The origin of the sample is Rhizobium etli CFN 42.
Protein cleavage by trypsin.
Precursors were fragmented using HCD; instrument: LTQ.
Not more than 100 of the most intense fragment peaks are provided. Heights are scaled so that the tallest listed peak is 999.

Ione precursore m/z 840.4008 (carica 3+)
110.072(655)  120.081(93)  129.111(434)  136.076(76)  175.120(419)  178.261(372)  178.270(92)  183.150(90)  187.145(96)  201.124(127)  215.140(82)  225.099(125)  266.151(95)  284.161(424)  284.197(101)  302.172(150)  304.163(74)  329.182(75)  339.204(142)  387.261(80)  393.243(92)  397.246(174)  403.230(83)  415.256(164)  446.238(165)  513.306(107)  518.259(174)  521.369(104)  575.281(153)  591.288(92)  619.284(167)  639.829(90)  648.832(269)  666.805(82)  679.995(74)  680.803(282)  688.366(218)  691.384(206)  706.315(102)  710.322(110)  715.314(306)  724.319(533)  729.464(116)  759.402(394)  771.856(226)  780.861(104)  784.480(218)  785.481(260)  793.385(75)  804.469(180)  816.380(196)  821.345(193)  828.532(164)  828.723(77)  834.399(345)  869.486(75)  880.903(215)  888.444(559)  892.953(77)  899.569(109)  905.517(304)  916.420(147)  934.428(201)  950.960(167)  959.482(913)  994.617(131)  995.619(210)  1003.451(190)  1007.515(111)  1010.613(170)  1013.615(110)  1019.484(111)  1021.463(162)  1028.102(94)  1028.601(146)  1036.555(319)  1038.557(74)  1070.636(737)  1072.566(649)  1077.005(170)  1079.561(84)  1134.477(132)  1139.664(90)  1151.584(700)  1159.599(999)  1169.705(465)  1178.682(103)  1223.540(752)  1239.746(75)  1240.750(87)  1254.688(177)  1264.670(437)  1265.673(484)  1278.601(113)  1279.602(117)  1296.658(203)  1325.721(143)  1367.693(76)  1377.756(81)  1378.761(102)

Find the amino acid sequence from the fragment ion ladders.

With a charge of 3+, the precursor at m/z 840.4008 amounts to 2518.181 Da as a neutral molecule.

The y series goes from the C-terminus, and its starting value is water plus a proton (19.018):
y1 175.120: +156.102 = R
y2 304.163: +129.043 = E
y4 446.238: +142.075 = tentatively A + A
y5 575.281: +129.043 = E
y6 688.366: +113.085 = L/I
y7 759.402: +71.036 = A
y8 888.444: +129.042 = E
y9 959.482: +71.038 = A
y10 1072.566: +113.084 = L/I
y11 1159.599: +87.033 = S
y12 1296.658: +137.059 = H
y13 1367.693: +71.035 = A
Last y ion to whole peptide (MH+): 1151.49 = an unassigned stretch

b ladder (N-terminus first), start = proton (1.007):
b(n) 619.284: +618.277 = an unassigned stretch
b(n) 706.315: +87.031 = S
b(n) 821.345: +115.030 = D
b(n) 934.428: +113.083 = L/I
b(n) 1021.463: +87.035 = S
b(n) 1223.540: +202.077 = possibly A + M, or D + S, or T + T

Across the two ladders, b 1021.463 to the complement of y 1367.693: 131.04 = M

From these steps alone: <gap 618.277>SDLSMAHSLAEALE<gap 142.075>ER. Any L could be I.

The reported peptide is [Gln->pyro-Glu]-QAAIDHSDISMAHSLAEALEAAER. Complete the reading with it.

618.277 = [Gln->pyro-Glu]-QAAIDH (calculated 618.276)
142.075 = AA (calculated 142.074)
Peptide mass: 2518.176 Da (calculated).

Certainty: 99%
Ion assignments: {"y1 +R": 175.120, "y2 +E": 304.163, "y4 +AA": 446.238, "y5 +E": 575.281, "y6 +L": 688.366, "y7 +A": 759.402, "y8 +E": 888.444, "y9 +A": 959.482, "y10 +L": 1072.566, "y11 +S": 1159.599, "y12 +H": 1296.658, "y12++": 648.832, "y13 +A": 1367.693, "y15++ +SM": 793.385, "y18++ +SDI": 950.960, "y19++ +H": 1019.484, "y20++ +D": 1077.005, "b6": 619.284, "b7 +S": 706.315, "b8 +D": 821.345, "b9 +I": 934.428, "b10 +S": 1021.463, "b12 +MA": 1223.540, "b13++ +H": 680.803, "b14++ +S": 724.319, "b15++ +L": 780.861, "b16++ +A": 816.380, "b17++ +E": 880.903, "b18++ +A": 916.420, "y12-H2O++": 639.829, "b10-H2O": 1003.451, "b14-H2O++": 715.314, "b15-H2O++": 771.856, "a6": 591.288, "parent-H2O+++": 834.399, "internal-IS": 201.124, "internal-HS": 225.099, "immonium H": 110.072}